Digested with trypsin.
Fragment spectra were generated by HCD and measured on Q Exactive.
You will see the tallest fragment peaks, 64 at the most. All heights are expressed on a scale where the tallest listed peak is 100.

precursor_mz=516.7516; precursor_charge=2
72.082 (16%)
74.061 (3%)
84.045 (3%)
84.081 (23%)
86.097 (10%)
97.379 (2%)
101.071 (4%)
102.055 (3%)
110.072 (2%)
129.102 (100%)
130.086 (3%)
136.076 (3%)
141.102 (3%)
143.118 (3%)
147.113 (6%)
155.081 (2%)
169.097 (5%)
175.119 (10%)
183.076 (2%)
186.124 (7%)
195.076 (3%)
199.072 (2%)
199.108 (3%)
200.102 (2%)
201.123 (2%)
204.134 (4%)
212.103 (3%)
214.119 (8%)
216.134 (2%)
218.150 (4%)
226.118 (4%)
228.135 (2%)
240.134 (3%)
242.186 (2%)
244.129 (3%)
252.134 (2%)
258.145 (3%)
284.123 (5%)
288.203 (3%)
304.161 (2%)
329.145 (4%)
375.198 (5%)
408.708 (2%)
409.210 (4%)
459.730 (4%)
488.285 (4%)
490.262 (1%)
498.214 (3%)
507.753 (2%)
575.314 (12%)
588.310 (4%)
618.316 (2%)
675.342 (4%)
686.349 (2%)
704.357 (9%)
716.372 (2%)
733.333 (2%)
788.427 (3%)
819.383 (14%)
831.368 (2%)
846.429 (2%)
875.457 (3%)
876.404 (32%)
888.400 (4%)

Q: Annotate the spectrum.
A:
- a1, 129.102
- y8, 876.404
- imm V, 72.082
- y7, 819.383
- y5, 575.314
- imm L/I, 86.097
- y1, 175.119
- y6, 704.357
- b2, 214.119
- a2, 186.124
- y3, 375.198
- y4, 488.285
- b3, 329.145
- imm E-H2O, 84.045
- imm E, 102.055
- y2, 304.161
- SL internal, 201.123
- y6-H2O, 686.349

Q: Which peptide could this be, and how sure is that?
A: [+57.0215]-VGDESLAER [85%]; or something else [15%]

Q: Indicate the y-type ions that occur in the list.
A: y1, y2, y3, y4, y5, y6, y7 and y8.

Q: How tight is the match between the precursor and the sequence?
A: Calculated m/z 516.7515 implies an error of +0.3 ppm.

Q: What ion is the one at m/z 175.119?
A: Ion: y1. m/z: 175.119. Corresponds to the last residue (R), charge 1+.

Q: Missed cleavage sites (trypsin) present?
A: No, none.